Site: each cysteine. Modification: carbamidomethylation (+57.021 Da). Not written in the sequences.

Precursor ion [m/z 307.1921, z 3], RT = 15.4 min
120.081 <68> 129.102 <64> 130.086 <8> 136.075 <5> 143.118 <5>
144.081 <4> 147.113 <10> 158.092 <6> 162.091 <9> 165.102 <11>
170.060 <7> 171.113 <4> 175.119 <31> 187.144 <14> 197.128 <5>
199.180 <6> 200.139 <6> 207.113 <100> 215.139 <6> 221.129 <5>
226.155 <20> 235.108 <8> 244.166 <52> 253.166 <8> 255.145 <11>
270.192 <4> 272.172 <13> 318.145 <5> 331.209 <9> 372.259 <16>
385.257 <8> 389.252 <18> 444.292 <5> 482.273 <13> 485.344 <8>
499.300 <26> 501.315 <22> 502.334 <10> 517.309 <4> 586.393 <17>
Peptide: VSFTIKPK [firm, 99%]
Calculated monoisotopic mass: 918.5539 Da | Error: +0.7 ppm | Explained intensity: 40% | Backbone bonds with an ion: 5 of 7 | From protein: ATP-binding cassette sub-family C member 5 (ABCC5, O15440) | Protein's organism: Homo sapiens | Order not fixed by the main ion series: V1-F3
Assigned peaks: imm. F at 120.081 | y1-H2O at 129.102 | y1-NH3 at 130.086 | y1 at 147.113 | y2-H2O at 226.155 | y2 at 244.166 | y3 at 372.259 | y4 at 485.344 | y5 at 586.393

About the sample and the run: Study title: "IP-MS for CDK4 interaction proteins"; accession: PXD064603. This sample is of Homo sapiens origin. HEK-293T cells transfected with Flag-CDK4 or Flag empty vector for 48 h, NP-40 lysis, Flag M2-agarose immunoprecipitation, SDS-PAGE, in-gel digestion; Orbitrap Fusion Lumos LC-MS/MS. The sample: strain: HEK-293T; material: cells; genotype: Flag empty vector; treatment: anti-Flag immunoprecipitation; time: 48 h after transfection; extract: Flag M2-agarose pull-down, SDS-PAGE. Proteins were digested with trypsin. These are HCD spectra acquired on Orbitrap Fusion Lumos.